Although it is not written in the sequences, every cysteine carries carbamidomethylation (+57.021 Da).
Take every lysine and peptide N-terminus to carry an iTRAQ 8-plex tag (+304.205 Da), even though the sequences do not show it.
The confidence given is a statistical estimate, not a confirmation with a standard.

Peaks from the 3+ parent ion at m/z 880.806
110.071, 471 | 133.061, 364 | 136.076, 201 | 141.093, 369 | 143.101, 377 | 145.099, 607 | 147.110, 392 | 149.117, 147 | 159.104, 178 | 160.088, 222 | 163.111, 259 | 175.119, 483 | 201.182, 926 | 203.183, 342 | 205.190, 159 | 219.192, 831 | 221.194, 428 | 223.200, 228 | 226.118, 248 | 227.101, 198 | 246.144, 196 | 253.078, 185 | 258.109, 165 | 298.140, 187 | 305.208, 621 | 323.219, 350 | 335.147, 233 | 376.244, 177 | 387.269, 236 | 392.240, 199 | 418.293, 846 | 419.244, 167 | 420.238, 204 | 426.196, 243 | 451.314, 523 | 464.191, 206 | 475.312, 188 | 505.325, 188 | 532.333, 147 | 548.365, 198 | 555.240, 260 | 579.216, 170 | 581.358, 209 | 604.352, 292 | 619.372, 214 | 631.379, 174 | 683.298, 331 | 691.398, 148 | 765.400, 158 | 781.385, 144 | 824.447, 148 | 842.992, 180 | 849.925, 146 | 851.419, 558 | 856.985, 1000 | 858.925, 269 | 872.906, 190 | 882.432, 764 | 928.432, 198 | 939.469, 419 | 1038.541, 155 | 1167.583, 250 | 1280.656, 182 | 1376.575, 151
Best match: IYGADDVEIKPEAQEQIN
Certainty: 0.99
Modified residues: only the fixed ones; Elemental formula: C102[13C]14H186N28[15N]2O39; Share of listed intensity explained: 27%; Cleavages seen: 10 of 17; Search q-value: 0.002; Observed mass: 2639.396 Da; Peptide ends: one end was not made by the enzyme
Explained peaks:
y1: 133.061
Y immonium: 136.076
y2: 246.144
internal PEA: 298.140
b1: 418.293
internal PEAQ: 426.196
internal PEAQE: 555.240
b2: 581.358
internal PEAQEQ: 683.298
b4-H2O: 691.398
b5: 824.447
b10^2+: 856.985
y8: 928.432
b6: 939.469
b7: 1038.541
b8: 1167.583
b9: 1280.656

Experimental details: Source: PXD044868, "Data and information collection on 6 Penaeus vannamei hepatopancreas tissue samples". organism=Penaeus vannamei. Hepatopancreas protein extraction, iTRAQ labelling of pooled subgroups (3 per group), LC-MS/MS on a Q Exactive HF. Digestion protease: trypsin. Source instrument: Q Exactive HF.